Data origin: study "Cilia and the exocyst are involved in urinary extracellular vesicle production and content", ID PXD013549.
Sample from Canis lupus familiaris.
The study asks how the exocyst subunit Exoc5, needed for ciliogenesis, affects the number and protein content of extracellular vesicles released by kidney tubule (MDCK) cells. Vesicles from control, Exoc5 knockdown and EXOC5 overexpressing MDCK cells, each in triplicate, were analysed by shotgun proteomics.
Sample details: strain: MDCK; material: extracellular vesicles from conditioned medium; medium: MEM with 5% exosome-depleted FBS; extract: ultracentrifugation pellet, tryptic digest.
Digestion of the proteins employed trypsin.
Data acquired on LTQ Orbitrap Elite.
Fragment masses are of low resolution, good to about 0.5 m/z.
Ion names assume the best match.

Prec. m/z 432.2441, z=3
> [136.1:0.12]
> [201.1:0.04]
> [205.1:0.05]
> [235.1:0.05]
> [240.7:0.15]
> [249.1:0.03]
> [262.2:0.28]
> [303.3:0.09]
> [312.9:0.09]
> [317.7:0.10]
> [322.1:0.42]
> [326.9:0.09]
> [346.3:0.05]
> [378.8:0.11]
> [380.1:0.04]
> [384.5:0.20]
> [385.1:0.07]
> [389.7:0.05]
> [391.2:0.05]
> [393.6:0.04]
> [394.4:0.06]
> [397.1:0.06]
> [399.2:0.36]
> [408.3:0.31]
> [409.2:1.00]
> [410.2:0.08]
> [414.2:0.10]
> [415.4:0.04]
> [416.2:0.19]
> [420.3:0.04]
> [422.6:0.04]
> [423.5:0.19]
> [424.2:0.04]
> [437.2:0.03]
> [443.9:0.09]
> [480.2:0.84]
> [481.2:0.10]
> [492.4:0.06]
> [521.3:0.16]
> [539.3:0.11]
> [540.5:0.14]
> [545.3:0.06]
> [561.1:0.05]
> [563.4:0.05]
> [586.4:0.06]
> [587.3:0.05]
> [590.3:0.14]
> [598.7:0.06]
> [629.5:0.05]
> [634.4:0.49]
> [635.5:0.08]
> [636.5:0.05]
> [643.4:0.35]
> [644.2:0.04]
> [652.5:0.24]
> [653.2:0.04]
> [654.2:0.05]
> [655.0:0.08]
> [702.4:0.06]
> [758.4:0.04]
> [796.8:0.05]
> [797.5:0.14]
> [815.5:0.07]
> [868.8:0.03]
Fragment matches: 262.2: y2; 409.2: y3; 205.1: y3++; 480.2: y4; 240.7: y4++; 643.4: y5; 322.1: y5++; 378.8: y6++; 414.2: y7++; 539.3: b5; 652.5: b6; 326.9: b6++; 815.5: b7; 408.3: b7++; 443.9: b8++; 561.1: b10++; 391.2: y3-H2O; 521.3: b5-H2O; 634.4: b6-H2O; 317.7: b6-H2O++; 399.2: b7-H2O++; 136.1: immonium Y; 410.2: y3 13C; 481.2: y4 13C; 635.5: b6-H2O 13C; 644.2: y5 13C
Call: EKPLALYAFSR
Est. probability: 99%
Calculated mass: 1293.7081 Da | Error: +1.8 ppm | Share of listed intensity explained: 69% | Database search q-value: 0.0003 | Neutral mass: 1293.710 Da | Order not shown by the fragments: E1-L4